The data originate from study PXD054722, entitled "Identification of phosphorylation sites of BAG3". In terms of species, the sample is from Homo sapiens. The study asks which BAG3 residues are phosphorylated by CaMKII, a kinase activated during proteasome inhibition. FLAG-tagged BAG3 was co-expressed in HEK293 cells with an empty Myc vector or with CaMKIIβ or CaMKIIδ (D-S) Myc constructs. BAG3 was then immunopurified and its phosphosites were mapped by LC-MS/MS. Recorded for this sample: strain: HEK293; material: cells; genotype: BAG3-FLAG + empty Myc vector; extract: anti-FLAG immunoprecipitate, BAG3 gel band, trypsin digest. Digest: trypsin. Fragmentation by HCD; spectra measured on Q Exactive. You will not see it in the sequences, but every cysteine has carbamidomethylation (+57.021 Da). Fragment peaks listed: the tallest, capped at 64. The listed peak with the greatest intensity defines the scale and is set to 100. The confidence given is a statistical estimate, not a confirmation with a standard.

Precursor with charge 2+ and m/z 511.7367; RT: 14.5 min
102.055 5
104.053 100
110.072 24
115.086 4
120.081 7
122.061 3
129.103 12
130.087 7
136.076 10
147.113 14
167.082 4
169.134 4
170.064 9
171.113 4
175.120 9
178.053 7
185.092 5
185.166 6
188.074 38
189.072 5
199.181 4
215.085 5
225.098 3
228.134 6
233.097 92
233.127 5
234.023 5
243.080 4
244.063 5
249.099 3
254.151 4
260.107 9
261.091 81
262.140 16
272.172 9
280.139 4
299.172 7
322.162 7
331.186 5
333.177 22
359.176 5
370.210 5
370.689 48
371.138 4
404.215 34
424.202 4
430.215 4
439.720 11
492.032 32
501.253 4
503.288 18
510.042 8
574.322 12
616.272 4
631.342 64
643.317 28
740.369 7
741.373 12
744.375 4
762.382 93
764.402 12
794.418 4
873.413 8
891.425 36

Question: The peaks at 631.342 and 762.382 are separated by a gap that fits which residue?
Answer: Delta = 131.040; match: methionine (M) (residue mass 131.040).

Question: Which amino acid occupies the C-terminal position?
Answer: Lysine, symbol K.

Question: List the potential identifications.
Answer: MEMGAVAADK
How sure: high, 99%

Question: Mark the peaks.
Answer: {"immonium M": 104.05, "y8": 762.38, "a2": 233.10, "b2": 261.09, "y7": 631.34, "y9": 891.43, "y4": 404.22, "y3": 333.18, "y5": 503.29, "y2": 262.14, "y1": 147.11, "y1-H2O": 129.10, "y6": 574.32, "int MGA": 260.11, "y9-H2O": 873.41, "int GAVA": 299.17, "y1-NH3": 130.09, "int GAV": 228.13, "immonium E": 102.06, "int MGAV": 359.18, "b2-H2O": 243.08, "y8-H2O": 744.38, "int AV": 171.11}

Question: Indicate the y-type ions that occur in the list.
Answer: y1, y2, y3, y4, y5, y6, y7, y8 and y9.